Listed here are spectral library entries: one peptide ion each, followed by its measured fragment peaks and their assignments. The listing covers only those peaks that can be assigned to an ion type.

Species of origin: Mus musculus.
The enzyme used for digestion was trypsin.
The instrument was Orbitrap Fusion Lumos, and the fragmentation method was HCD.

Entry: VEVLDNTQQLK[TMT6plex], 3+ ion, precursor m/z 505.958
(185.165, 7) "internal VL-CO"
(198.087, 3) "internal NT-H2O"
(201.123, 42) "a(2)"
(212.103, 3) "internal TQ-H2O"
(213.160, 5) "internal VL"
(216.098, 3) "internal NT"
(229.118, 64) "b(2)"
(230.077, 4) "internal DN"
(230.114, 3) "internal TQ"
(230.170, 15) "tag ion"
(313.115, 6) "internal DNT-H2O"
(328.187, 25) "b(3)"
(331.125, 5) "internal DNT"
(343.162, 5) "internal LDN"
(376.276, 100) "y(1)"
(441.271, 3) "b(4)"
(444.209, 4) "internal LDNT"
(489.360, 79) "y(2)"
(556.298, 6) "b(5)"
(599.408, 7) "y(3)-H2O"
(600.392, 25) "y(3)-NH3"
(617.419, 58) "y(3)"
(670.341, 3) "b(6)"
(728.451, 16) "y(4)-NH3"
(745.477, 9) "y(4)"
(846.524, 3) "y(5)"
Conf.: 99%

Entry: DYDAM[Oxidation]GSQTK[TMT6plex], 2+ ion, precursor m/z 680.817
(136.076, 6) "Y immonium"
(205.064, 8) "internal M[Oxidation]G"
(219.080, 5) "internal AM[Oxidation]"
(230.170, 14) "tag ion"
(251.103, 55) "a(2)"
(279.098, 24) "b(2)"
(334.107, 7) "internal DAM[Oxidation]"
(376.114, 5) "b(3)-H2O"
(376.276, 38) "y(1)"
(394.125, 49) "b(3)"
(459.314, 3) "y(2)-H2O"
(465.162, 11) "b(4)"
(477.323, 55) "y(2)"
(587.371, 4) "y(3)-H2O"
(588.356, 17) "y(3)-NH3"
(605.382, 35) "y(3)"
(674.403, 5) "y(4)-H2O"
(675.388, 3) "y(4)-NH3"
(692.414, 30) "y(4)"
(731.425, 13) "y(5)-H2O"
(732.409, 7) "y(5)-NH3"
(749.436, 100) "y(5)"
(832.473, 29) "y(6)-CH4SO"
(896.471, 11) "y(6)"
(903.510, 12) "y(7)-CH4SO"
(1018.536, 8) "y(8)-CH4SO"
Conf.: 99%

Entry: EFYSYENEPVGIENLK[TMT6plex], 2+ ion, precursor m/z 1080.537
(120.081, 9) "F immonium"
(136.076, 59) "Y immonium"
(223.108, 21) "internal YS-CO"
(226.082, 8) "internal EN-H2O"
(230.170, 25) "tag ion"
(233.092, 17) "internal YS-H2O"
(244.093, 13) "internal EN"
(249.123, 34) "a(2)"
(251.103, 16) "internal YS"
(254.150, 9) "internal PVG"
(259.108, 7) "b(2)-H2O"
(277.118, 24) "b(2)"
(293.113, 11) "internal YE"
(362.135, 9) "internal SYE-H2O"
(373.136, 7) "internal ENE"
(376.276, 50) "y(1)"
(380.145, 7) "internal SYE"
(422.172, 7) "b(3)-H2O"
(489.360, 27) "y(2)"
(509.203, 12) "b(4)-H2O"
(603.403, 42) "y(3)"
(714.435, 9) "y(4)-H2O"
(732.446, 57) "y(4)"
(845.529, 14) "y(5)"
(902.551, 66) "y(6)"
(1001.619, 11) "y(7)"
(1098.672, 100) "y(8)"
(1209.704, 7) "y(9)-H2O"
(1210.704, 7) "y(9)-H2O M+1"
(1227.714, 7) "y(9)"
(1228.718, 8) "y(9) M+1"
(1341.757, 7) "y(10)"
(1342.759, 11) "y(10) M+1"
Conf.: 99%

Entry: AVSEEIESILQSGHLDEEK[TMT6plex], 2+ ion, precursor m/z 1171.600
(143.118, 10) "a(2)"
(199.072, 12) "internal SE-H2O"
(215.139, 10) "internal EI-CO"
(217.082, 29) "internal SE"
(230.170, 41) "tag ion"
(243.134, 12) "internal EI"
(328.114, 9) "internal SEE-H2O"
(346.124, 59) "internal SEE"
(369.177, 18) "b(4)-H2O"
(376.276, 57) "y(1)"
(498.220, 17) "b(5)-H2O"
(505.318, 22) "y(2)"
(516.230, 25) "b(5)"
(616.351, 18) "y(3)-H2O"
(629.315, 9) "b(6)"
(634.361, 58) "y(3)"
(749.389, 42) "y(4)"
(827.380, 12) "b(8)-H2O"
(845.393, 10) "b(8)"
(862.471, 65) "y(5)"
(999.532, 33) "y(6)"
(1056.552, 67) "y(7)"
(1125.568, 10) "y(8)-H2O"
(1143.584, 100) "y(8)"
(1253.629, 23) "y(9)-H2O"
(1254.616, 33) "y(9)-NH3"
(1271.643, 30) "y(9)"
(1384.727, 85) "y(10)"
(1497.810, 17) "y(11)"
(1584.843, 32) "y(12)"
(1713.882, 23) "y(13)"
Conf.: 99%

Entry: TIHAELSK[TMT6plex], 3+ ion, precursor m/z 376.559
(181.108, 13) "internal HA-CO"
(187.144, 21) "a(2)"
(209.103, 43) "internal HA"
(230.170, 29) "tag ion"
(251.150, 16) "internal IH"
(320.135, 37) "internal HAE-H2O"
(322.187, 8) "internal IHA"
(334.187, 18) "b(3)-H2O"
(338.146, 19) "internal HAE"
(352.198, 59) "b(3)"
(405.224, 6) "b(4)-H2O"
(423.235, 24) "b(4)"
(445.297, 6) "y(2)-H2O"
(451.230, 6) "internal IHAE"
(463.308, 100) "y(2)"
(524.282, 5) "a(5)"
(552.277, 12) "b(5)"
(576.391, 6) "y(3)"
(687.423, 4) "y(4)-H2O"
(776.470, 5) "y(5)"
Conf.: 95%